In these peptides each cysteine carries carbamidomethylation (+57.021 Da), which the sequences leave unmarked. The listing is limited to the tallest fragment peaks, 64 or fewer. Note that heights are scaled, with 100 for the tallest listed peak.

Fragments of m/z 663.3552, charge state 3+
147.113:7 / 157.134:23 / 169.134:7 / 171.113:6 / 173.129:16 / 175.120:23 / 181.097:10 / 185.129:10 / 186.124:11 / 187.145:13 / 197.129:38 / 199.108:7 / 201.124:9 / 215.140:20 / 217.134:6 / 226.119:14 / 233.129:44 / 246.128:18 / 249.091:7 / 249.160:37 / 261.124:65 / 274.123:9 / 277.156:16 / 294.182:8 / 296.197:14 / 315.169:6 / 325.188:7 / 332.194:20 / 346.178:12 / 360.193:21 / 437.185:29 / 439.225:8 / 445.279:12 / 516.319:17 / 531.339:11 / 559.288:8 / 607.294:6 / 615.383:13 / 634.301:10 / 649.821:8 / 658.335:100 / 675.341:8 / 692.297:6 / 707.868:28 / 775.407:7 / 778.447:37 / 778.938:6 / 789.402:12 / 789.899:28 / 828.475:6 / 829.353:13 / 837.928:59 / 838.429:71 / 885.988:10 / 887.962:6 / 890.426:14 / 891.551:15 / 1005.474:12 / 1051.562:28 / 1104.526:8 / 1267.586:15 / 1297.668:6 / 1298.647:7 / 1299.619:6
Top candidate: LTVPYVPQVTDEDRLSR - 99%
Mods: none | Calculated mass: 1987.0375 Da | Precursor error: +3.2 ppm | Share of listed intensity explained: 39% | Backbone bonds with an ion: 8 of 16 | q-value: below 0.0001 | Taxon: Mus musculus | Neutral mass: 1987.044 Da | Residues whose order the peaks leave open: L1-T2, P7-D11, E12-D13, R14-S16
Matched peaks:
y1	175.12
a2	187.15
b2-H2O	197.13
b2	215.14
b3-H2O	296.20
internal VPQ	325.19
internal VPY	360.19
y4	531.34
y11-NH3++	649.82
y11++	658.34
y12++	707.87
y6	775.41
y13++	789.40
y14++	837.93
y14++ isotope	838.43
y11-NH3	1298.65

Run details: Organism(s): Mus musculus. Sample conditions: strain: GAN-KP gastric cancer cells; material: extracellular vesicles from conditioned medium. The peptides result from digestion with trypsin. Spectrometer: Q Exactive.